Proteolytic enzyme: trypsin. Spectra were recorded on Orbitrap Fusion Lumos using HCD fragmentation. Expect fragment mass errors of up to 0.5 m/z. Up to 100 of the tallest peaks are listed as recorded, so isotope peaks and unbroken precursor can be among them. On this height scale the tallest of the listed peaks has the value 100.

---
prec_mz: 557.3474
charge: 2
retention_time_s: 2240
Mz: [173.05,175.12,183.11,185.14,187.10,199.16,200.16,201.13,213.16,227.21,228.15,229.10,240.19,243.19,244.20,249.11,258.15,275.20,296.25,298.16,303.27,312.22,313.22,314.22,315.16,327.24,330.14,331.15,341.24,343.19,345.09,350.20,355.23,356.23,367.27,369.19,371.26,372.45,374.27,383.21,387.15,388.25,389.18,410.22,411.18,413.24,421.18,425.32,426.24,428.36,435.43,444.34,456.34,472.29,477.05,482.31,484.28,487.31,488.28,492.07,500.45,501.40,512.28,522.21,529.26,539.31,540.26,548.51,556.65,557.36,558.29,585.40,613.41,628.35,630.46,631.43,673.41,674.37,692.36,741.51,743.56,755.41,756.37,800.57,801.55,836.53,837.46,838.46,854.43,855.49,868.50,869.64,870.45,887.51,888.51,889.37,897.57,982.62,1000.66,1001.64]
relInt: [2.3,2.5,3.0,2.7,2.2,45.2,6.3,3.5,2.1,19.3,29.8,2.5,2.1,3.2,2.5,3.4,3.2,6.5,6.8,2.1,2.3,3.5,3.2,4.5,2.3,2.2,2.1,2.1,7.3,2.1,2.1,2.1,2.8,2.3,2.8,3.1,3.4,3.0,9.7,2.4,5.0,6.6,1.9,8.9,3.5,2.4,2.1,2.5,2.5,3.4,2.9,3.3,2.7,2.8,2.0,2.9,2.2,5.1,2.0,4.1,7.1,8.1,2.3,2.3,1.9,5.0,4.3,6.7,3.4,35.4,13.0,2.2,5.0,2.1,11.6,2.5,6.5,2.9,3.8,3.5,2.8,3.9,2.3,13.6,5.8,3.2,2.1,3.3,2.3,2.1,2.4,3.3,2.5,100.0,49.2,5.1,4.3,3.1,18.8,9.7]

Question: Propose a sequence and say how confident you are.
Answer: ILSGIELLGAK - high, 99%

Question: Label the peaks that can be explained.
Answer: 199.16 a2 | 227.21 b2 | 258.15 y3-NH3 | 275.20 y3 | 296.25 b3-H2O | 314.22 b3 | 388.25 y4 | 389.18 y4 iso1 | 501.40 y5 | 630.46 y6 | 631.43 y6 iso1 | 743.56 y7 | 800.57 y8 | 801.55 y8 iso1 | 887.51 y9 | 888.51 y9 iso1 | 982.62 y10-H2O | 1000.66 y10 | 1001.64 y10 iso1

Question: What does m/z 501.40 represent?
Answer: m/z 501.40 is assigned as y5, that is, the last 5 residues (LLGAK), charge 1+.

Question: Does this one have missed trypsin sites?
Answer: Zero.

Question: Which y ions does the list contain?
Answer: y3, y4, y5, y6, y7, y8, y9 and y10.

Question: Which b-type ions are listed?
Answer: b2 and b3.